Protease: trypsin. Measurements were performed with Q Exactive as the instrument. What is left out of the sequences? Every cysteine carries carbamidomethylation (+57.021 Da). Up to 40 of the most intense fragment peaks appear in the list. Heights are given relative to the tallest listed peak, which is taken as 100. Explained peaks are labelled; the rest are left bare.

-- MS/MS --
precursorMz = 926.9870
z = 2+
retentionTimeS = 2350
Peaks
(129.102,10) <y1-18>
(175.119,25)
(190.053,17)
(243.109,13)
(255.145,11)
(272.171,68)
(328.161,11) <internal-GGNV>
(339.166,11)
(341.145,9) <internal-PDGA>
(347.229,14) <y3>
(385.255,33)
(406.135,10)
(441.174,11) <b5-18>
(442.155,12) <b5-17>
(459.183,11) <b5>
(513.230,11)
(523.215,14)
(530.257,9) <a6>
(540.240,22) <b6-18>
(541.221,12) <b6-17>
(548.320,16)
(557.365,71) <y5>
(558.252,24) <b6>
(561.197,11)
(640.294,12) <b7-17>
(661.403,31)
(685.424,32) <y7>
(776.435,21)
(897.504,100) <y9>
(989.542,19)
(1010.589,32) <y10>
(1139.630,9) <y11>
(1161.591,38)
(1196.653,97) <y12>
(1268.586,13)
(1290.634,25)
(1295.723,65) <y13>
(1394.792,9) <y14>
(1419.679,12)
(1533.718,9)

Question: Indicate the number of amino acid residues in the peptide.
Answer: Its length is 19 residues.

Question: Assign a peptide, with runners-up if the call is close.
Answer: TEGGNVVGELPDGAPITVK
Match probability: 99%